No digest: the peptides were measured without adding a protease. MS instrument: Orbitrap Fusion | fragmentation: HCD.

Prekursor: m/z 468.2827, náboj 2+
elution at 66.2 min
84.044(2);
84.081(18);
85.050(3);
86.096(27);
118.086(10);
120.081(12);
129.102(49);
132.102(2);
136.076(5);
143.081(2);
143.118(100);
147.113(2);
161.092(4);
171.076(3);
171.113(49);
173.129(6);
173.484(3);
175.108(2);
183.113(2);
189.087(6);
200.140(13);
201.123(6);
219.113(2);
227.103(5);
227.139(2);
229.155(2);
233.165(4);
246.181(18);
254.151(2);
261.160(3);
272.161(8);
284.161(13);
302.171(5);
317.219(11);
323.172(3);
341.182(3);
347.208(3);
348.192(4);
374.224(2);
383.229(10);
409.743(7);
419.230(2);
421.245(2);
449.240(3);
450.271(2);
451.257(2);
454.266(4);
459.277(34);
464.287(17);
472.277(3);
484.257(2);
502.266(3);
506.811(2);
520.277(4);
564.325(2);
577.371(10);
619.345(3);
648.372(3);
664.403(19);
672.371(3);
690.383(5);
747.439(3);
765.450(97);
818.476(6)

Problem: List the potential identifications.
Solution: AVTSLFAKV
Assignment confidence: high, 99%
Lower-ranked matches: none found

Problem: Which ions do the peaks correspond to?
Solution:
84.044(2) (?);
84.081(18) (Imm-K-NH3);
85.050(3) (?);
86.096(27) (Imm-L/I);
118.086(10) (y1);
120.081(12) (Imm-F);
129.102(49) (?);
132.102(2) (?);
136.076(5) (?);
143.081(2) (?);
143.118(100) (a2);
147.113(2) (?);
161.092(4) (int(TS-CO));
171.076(3) (int(TS-H2O));
171.113(49) (b2);
173.129(6) (int(VT-CO));
173.484(3) (?);
175.108(2) (?);
183.113(2) (int(VT-H2O));
189.087(6) (int(TS));
200.140(13) (int(AK));
201.123(6) (int(VT));
219.113(2) (int(FA));
227.103(5) (?);
227.139(2) (?);
229.155(2) (y2-NH3);
233.165(4) (int(LF-CO));
246.181(18) (y2);
254.151(2) (b3-H2O);
261.160(3) (int(LF));
272.161(8) (b3);
284.161(13) (int(TSL-H2O));
302.171(5) (int(TSL));
317.219(11) (y3);
323.172(3) (?);
341.182(3) (b4-H2O);
347.208(3) (int(FAK));
348.192(4) (int(SLF));
374.224(2) (y7-H2O++);
383.229(10) (y7++);
409.743(7) (b8++);
419.230(2) (int(SLFA));
421.245(2) (?);
449.240(3) (int(TSLF));
450.271(2) (?);
451.257(2) (?);
454.266(4) (b5-H2O);
459.277(34) (precursor-H2O++);
464.287(17) (y4);
472.277(3) (b5);
484.257(2) (?);
502.266(3) (?);
506.811(2) (?);
520.277(4) (?);
564.325(2) (?);
577.371(10) (y5);
619.345(3) (b6);
648.372(3) (?);
664.403(19) (y6);
672.371(3) (b7-H2O);
690.383(5) (b7);
747.439(3) (y7-H2O);
765.450(97) (y7);
818.476(6) (b8)

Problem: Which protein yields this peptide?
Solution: Hemoglobin fetal subunit beta (P02081, Bos taurus), residues 9 to 17.

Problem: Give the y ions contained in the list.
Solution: y1, y2, y3, y4, y5, y6 and y7.